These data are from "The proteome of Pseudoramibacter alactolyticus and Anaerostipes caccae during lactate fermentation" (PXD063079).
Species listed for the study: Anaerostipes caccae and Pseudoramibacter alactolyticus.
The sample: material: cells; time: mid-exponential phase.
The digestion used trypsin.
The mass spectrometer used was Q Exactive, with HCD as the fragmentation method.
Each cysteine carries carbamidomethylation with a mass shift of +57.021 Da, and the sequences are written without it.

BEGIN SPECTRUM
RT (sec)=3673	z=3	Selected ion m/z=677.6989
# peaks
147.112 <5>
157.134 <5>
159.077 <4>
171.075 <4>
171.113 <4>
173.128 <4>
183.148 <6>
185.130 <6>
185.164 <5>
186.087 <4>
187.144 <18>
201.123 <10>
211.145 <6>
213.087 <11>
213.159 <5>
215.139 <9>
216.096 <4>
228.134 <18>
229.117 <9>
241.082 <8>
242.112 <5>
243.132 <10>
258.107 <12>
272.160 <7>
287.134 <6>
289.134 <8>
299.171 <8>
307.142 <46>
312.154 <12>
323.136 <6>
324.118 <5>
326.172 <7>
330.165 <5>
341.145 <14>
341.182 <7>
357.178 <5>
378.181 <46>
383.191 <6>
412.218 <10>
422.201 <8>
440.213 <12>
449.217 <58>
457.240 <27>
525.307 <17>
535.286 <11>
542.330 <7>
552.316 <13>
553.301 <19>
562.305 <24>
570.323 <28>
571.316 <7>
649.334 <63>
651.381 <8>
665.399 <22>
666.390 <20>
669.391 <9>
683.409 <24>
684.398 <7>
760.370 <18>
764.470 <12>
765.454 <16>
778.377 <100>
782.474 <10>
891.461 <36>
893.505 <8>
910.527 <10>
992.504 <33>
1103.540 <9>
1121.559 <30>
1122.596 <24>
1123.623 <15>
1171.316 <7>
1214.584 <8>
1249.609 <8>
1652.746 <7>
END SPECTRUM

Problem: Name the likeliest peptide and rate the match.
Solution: LGTNALLVQETIESLAACK (high, 99%)

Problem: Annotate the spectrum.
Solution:
mz,ion
147.112,y1+
157.134,int(AL-CO)
159.077,int(GT)
171.113,b2+
173.128,int(SL-CO)
185.130,int(AL)
185.164,int(LV-CO)
186.087,int(NA)
187.144,int(TI-CO)
201.123,int(SL)
213.159,int(LV)
215.139,int(TI)
216.096,int(TN)
228.134,int(VQ)
243.132,int(IE)
258.107,int(QE)
272.160,b3+
287.134,int(TNA)
289.134,y2-H2O+
299.171,int(NAL)
307.142,y2+
312.154,int(IES-H2O)
330.165,int(IES)
357.178,int(VQE)
378.181,y3+
440.213,b5-NH3+
449.217,y4+
457.240,b5+
542.330,a6+
552.316,b6-H2O+
553.301,b6-NH3+
562.305,y5+
570.323,b6+
649.334,y6+
665.399,b7-H2O+
666.390,b7-NH3+
683.409,b7+
760.370,y7-H2O+
764.470,b8-H2O+
765.454,b8-NH3+
778.377,y7+
782.474,b8+
891.461,y8+
893.505,b9-NH3+
910.527,b9+
992.504,y9+
1103.540,y10-H2O+
1121.559,y10+
1249.609,y11+